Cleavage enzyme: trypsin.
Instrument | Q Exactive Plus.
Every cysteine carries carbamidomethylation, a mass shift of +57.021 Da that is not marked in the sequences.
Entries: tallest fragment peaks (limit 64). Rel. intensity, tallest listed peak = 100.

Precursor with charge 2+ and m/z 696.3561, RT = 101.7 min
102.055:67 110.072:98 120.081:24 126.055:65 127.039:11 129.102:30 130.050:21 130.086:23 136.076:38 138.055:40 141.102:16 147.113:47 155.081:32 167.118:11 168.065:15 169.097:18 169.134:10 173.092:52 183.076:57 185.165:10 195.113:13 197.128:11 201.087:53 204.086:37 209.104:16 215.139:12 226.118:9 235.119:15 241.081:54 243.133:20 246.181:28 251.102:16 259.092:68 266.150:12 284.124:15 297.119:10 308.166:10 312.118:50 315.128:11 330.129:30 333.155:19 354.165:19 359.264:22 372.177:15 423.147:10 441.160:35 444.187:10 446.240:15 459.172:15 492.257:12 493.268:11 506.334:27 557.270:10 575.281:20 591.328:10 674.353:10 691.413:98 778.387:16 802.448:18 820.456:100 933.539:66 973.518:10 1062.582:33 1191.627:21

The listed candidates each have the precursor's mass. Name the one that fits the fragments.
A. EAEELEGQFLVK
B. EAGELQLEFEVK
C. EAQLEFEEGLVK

A, sequence EAEELEGQFLVK. Tally of matched b and y ions: 12 for A, 4 for B and 5 for C.

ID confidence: 0.99
Assigned peaks: y1 at 147.113; y2 at 246.181; y3 at 359.264; y4 at 506.334; y6 at 691.413; y7 at 820.456; y8 at 933.539; y9 at 1062.582; y10 at 1191.627; b2 at 201.087; b3 at 330.129; b4 at 459.172; y1-H2O at 129.102; y1-NH3 at 130.086; y7-H2O at 802.448; b2-H2O at 183.076; b3-H2O at 312.118; b4-H2O at 441.160; a1 at 102.055; a2 at 173.092; int. EL-CO at 215.139; int. EE-H2O at 241.081; int. EL at 243.133; int. EE at 259.092; int. EGQ-H2O at 297.119; int. EGQ at 315.128; int. GQF at 333.155; int. EEL-H2O at 354.165; int. EEL at 372.177; int. GQFL at 446.240; imm. F at 120.081